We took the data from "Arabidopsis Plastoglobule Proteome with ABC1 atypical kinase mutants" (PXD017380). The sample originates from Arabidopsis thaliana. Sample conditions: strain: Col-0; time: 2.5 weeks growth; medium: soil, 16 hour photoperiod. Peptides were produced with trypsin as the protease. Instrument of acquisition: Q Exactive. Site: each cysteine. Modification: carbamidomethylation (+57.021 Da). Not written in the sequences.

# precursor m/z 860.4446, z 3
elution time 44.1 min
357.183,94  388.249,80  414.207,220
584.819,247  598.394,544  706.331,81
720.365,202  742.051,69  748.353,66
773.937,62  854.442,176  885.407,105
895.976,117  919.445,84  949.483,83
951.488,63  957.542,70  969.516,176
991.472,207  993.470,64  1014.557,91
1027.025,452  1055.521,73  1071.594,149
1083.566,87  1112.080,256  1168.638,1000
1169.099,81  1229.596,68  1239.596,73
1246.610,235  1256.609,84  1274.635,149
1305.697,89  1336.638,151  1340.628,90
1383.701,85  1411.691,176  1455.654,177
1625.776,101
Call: [Formyl]-ITNGLDFEDKLHPGGPFDPLGLAK (moderate, 75%) or IT[Formyl]NGLDFEDKLHPGGPFDPLGLAK (very low, 15%)
Observed mass: 2578.312 Da
Annotation (best match): {"357.183": "b3", "584.819": "y12^2", "598.394": "y6", "773.937": "y15^2", "854.442": "p-H2O^3", "895.976": "y17^2", "957.542": "y9", "969.516": "y18^2", "991.472": "b18^2", "1014.557": "y10", "1027.025": "y19^2", "1071.594": "y11", "1083.566": "y20^2", "1112.080": "y21^2", "1168.638": "y12", "1169.099": "y22^2", "1256.609": "b11-H2O", "1274.635": "b11", "1305.697": "y13", "1383.701": "a12", "1411.691": "b12"}